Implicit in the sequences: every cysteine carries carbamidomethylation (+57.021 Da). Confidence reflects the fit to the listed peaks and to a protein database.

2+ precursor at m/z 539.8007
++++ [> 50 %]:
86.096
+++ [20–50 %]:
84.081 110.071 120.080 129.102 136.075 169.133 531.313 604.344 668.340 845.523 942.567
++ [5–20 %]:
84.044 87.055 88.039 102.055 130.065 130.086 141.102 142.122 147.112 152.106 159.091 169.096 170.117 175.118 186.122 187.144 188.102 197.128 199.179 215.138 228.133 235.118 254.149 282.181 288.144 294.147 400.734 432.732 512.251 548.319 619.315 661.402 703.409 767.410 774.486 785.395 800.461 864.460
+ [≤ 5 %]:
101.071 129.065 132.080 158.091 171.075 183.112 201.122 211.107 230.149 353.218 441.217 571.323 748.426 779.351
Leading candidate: LTPVGVAFM(ox)K
ID confidence: 0.99
Mods: oxidation on M9; Elemental formula: C50H83N11O13S; Intensity explained: 47%; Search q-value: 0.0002; Observed mass: 1077.587 Da; Order not shown by the fragments: L1-T2, G5-V6
Explained peaks: 84.081 -> imm. K-NH3, 86.096 -> imm. L/I, 120.080 -> imm. F, 129.102 -> y(1)-H2O, 130.086 -> y(1)-NH3, 147.112 -> y(1), 187.144 -> a(2), 197.128 -> b(2)-H2O, 215.138 -> b(2), 228.133 -> GVA internal, 230.149 -> y(2)-CH4SO, 254.149 -> PVG internal, 294.147 -> y(2), 353.218 -> PVGV internal, 400.734 -> y(8)-CH4SO²⁺, 432.732 -> y(8)²⁺, 441.217 -> y(3), 512.251 -> y(4), 571.323 -> PVGVAF internal, 604.344 -> y(6)-CH4SO, 668.340 -> y(6), 703.409 -> y(7)-CH4SO, 767.410 -> y(7), 800.461 -> y(8)-CH4SO, 864.460 -> y(8)

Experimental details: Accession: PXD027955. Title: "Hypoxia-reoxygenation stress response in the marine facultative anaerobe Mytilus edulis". This one is from Mytilus edulis. Recorded for this sample: material: digestive gland mitochondria; extract: phosphoprotein enrichment; treatment: normoxic control. The peptides come from proteins digested with trypsin. For these measurements the instrument was Q Exactive.